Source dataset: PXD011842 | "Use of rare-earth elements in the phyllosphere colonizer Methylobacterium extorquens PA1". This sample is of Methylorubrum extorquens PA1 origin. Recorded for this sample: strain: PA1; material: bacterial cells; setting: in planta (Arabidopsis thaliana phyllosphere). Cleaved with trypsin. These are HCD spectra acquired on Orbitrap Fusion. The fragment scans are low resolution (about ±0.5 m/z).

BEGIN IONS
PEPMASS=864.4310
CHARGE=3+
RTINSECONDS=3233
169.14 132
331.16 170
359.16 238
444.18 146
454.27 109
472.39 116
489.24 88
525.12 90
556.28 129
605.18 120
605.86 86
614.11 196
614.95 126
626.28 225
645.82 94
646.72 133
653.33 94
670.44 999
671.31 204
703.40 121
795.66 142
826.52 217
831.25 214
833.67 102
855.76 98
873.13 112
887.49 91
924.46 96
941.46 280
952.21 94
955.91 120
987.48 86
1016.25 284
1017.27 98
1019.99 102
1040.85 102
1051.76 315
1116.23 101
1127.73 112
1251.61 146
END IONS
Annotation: 645.82 -> y13++, 703.40 -> y14++, 795.66 -> y16++, 831.25 -> y17++, 887.49 -> y18++, 952.21 -> y19++, 987.48 -> y20++, 1016.25 -> y21++, 1051.76 -> y22++, 1116.23 -> y23++
Putative peptide: ATSTEAGAELAALDARPSATAAGSVM[Oxidation]R
Probability correct: 90%
Molecular formula: C105H179N33O41S | Theoretical neutral mass: 2590.2657 Da | Share of listed intensity explained: 24% | Order taken from the database: A1-T4, A12-L13, A15-R27